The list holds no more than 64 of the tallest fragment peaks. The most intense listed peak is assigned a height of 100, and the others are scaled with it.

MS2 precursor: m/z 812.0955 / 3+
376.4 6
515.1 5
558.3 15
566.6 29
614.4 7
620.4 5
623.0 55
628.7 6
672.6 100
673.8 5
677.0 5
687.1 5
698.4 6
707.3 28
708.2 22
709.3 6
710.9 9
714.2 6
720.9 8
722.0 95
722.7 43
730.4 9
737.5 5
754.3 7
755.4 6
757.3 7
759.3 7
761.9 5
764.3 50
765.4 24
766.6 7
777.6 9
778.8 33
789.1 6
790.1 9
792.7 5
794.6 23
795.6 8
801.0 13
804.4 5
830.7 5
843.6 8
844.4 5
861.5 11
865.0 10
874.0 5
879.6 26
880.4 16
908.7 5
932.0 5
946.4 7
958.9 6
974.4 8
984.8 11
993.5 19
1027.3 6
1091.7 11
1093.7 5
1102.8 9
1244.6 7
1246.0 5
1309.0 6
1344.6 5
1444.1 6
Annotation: y6 707.3 | y7 764.3 | y8 879.6 | y10 1091.7 | b4 558.3 | b9++ 566.6 | b10 1244.6 | b10++ 623.0 | b11++ 672.6 | b12++ 722.0 | b13++ 778.8 | b17++ 993.5 | y8-H2O 861.5 | y9-H2O 974.4 | y7 isotope 765.4 | y8 isotope 880.4
Candidate peptides:
  [+229.1629]-ASGLPSLEFIVVLDGPC[+57.0215]AM[+15.9949]GR (90%)
Mods: a TMT 6/10/11-plex tag on the N-terminus, carbamidomethylation on C17 and oxidation on M19; Monoisotopic mass: 2433.2599 Da; Explained intensity: 58%; Bonds covered: 9 of 20; Species: Paratrimastix pyriformis; Order not fixed by the main ion series: A1-L4, P5-F9, P16-C17, A18-R21

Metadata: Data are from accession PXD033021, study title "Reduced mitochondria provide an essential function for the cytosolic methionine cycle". Organism of origin: Paratrimastix pyriformis. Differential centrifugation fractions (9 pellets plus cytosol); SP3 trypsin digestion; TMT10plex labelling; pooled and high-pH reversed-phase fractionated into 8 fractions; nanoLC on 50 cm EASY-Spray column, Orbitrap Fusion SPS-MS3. Sample details: material: cells; tmt channels: differential centrifugation subcellular fractions (LOPIT). Cleavage enzyme: trypsin. The spectra come from Orbitrap Fusion, and fragmentation was by CID. Fragment m/z values are accurate only to about 0.5.